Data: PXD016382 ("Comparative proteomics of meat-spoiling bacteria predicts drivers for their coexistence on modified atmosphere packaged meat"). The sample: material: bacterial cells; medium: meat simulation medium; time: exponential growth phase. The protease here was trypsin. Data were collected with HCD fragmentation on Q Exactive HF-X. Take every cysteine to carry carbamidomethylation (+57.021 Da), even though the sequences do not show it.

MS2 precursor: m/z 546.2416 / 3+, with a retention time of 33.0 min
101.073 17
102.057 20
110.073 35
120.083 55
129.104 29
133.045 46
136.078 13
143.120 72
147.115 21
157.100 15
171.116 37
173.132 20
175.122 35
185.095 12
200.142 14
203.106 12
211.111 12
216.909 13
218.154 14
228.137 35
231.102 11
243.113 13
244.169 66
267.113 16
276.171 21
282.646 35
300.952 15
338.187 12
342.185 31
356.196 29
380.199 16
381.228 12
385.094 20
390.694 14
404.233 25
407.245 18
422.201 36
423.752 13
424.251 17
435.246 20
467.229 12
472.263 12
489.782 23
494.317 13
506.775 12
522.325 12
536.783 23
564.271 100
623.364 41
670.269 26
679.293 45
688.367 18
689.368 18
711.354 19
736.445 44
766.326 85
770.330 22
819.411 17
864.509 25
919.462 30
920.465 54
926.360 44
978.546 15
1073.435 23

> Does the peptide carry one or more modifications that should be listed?
The answer is no.

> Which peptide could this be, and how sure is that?
PSIHEFCSDCQTR
Assignment confidence: 99%

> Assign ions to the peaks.
y4 at 564.271, y6 at 766.326, Imm-F at 120.083, Imm-C(cam) at 133.045, y5 at 679.293, y7 at 926.360, y1 at 175.122, Imm-H at 110.073, b5++ at 282.646, y10++ at 670.269, y3 at 404.233, y12++ at 770.330, y2 at 276.171, b4 at 435.246, Imm-E at 102.057, b6 at 711.354, a4 at 407.245, Imm-Q at 101.073, IHE internal at 380.199, a2 at 157.100, SIH internal at 338.187, SIHE internal at 467.229, b2 at 185.095

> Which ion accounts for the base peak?
At m/z 564.271 the ion is y4, which denotes the last 4 residues (CQTR), charge 1+.